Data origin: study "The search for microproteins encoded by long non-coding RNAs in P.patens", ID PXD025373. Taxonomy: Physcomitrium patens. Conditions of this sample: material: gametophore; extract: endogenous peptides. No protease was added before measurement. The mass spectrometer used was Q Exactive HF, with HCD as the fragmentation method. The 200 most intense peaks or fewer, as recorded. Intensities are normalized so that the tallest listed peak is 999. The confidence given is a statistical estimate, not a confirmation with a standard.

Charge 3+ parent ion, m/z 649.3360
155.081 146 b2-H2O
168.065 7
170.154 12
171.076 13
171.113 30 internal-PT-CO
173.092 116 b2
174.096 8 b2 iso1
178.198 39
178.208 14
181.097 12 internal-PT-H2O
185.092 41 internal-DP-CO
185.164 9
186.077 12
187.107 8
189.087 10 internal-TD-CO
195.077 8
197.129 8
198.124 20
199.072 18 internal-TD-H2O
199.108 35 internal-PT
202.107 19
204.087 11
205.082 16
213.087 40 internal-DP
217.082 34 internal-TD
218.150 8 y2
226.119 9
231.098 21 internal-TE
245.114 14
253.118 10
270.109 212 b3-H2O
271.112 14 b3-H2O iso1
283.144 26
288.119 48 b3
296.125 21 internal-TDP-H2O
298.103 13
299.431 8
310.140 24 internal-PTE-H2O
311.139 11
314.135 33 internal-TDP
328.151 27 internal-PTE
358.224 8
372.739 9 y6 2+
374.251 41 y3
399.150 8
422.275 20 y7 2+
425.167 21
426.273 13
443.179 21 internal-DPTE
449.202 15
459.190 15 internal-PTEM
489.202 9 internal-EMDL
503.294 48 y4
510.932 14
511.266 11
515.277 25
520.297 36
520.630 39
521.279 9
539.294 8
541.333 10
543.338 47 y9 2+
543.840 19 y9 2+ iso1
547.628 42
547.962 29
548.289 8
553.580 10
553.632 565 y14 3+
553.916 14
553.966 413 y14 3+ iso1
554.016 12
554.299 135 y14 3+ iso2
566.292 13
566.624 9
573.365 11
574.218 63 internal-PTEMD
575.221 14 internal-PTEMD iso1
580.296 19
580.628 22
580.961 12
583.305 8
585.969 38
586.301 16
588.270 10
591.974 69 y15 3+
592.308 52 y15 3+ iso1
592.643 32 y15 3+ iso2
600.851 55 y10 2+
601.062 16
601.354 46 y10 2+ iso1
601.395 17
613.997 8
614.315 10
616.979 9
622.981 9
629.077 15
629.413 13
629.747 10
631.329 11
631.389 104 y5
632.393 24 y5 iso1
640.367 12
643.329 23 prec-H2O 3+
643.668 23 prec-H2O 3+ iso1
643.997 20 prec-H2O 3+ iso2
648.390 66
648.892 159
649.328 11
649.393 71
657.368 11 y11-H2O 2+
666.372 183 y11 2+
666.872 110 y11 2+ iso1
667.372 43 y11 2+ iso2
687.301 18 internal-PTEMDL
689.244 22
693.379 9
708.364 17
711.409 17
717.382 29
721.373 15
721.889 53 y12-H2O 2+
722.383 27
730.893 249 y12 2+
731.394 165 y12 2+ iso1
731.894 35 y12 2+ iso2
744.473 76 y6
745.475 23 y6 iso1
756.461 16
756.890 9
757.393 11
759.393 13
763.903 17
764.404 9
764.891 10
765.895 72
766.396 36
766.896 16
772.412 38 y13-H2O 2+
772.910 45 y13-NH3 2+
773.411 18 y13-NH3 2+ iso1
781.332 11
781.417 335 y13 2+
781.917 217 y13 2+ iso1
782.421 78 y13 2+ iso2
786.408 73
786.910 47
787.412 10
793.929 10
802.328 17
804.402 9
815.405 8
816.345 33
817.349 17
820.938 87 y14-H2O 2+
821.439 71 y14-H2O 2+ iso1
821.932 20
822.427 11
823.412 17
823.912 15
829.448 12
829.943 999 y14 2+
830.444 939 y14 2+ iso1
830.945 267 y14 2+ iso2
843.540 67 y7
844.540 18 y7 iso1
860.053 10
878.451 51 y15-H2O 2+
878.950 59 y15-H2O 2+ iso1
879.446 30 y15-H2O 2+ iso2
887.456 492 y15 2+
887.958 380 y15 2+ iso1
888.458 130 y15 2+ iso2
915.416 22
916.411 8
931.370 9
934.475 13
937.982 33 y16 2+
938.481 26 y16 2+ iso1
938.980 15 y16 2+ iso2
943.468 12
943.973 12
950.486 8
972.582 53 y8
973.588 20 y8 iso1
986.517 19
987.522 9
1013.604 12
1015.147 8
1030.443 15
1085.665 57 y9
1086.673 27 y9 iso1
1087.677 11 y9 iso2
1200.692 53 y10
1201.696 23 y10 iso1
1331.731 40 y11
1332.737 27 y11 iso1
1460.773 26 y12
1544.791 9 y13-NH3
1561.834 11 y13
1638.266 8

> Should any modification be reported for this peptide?
Modifications to report: none.

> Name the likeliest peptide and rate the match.
ATDPTEMDLEVIKERAK
Match confidence: 99%